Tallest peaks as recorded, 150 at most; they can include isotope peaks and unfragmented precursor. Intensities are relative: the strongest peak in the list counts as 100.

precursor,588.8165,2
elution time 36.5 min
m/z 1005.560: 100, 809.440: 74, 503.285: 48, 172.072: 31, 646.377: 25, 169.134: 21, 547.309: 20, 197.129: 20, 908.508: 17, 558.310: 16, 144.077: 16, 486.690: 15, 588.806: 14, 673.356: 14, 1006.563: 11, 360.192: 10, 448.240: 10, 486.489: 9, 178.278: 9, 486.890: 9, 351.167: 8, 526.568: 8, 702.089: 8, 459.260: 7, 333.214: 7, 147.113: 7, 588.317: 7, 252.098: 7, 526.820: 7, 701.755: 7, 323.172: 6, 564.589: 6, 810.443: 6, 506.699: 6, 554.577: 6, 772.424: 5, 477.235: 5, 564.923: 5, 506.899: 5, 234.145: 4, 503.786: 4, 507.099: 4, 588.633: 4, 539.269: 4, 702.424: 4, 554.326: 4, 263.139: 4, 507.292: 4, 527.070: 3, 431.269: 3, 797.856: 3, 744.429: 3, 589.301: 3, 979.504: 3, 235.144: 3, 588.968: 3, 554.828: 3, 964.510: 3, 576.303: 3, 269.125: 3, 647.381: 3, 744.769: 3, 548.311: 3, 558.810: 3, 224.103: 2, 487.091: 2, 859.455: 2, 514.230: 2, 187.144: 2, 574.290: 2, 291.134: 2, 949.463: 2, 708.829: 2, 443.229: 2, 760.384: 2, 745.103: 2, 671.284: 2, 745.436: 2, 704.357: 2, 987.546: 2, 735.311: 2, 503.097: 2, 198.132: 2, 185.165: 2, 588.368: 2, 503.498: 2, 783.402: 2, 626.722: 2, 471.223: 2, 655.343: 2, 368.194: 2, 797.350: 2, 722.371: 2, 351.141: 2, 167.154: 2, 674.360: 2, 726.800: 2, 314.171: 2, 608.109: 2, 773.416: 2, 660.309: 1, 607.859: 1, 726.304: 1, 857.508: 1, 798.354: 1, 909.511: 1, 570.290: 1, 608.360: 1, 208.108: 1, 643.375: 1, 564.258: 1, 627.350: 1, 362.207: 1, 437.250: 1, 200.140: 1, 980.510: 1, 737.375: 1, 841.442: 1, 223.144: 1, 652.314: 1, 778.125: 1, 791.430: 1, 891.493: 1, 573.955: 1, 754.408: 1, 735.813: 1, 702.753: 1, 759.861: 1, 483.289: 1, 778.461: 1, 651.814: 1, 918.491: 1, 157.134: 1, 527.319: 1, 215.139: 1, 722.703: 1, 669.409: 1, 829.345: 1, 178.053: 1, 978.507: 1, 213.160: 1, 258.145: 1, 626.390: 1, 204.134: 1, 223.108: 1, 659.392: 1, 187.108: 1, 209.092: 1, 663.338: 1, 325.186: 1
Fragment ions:
147.113 y1
234.145 y2
333.214 y3
448.240 y4
547.309 y5
646.377 y6
809.440 y7
908.508 y8
1005.560 y9
503.285 y9++
172.072 b1
269.125 b2
368.194 b3
791.430 y7-H2O
987.546 y9-H2O
252.098 b2-NH3
351.167 b3-NH3
514.230 b4-NH3
144.077 a1
169.134 internal PV-CO
187.108 internal VS
197.129 internal PV
235.144 internal VY-CO
263.139 internal VY
314.171 internal VVD
360.192 internal PVY
362.207 internal VYV
459.260 internal PVYV
477.235 internal YVVD
673.356 internal PVYVVD
198.132 internal PV 13C
503.786 y9++ 13C
548.311 y5 13C
647.381 y6 13C
674.360 internal PVYVVD 13C
810.443 y7 13C
909.511 y8 13C
1006.563 y9 13C
Assignment: (+43.01)-QPVYVVDVSK
Posterior probability: 0.85
Modified residues: carbamylation on the N-terminus
Precursor mass error: -0.2 ppm
Explained intensity: 61%
Bond coverage: 9 of 9
Precursor neutral mass: 1175.618 Da
Stretches of unproven order: none

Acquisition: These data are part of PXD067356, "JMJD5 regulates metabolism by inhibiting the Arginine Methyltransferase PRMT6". The study's record names Homo sapiens and Mus musculus. Experimental condition: genotype: JMJD5 catalytically dead mutant. Cleavage enzyme: trypsin. Mass spectrometer: Orbitrap Fusion Lumos. Fragmentation method: HCD.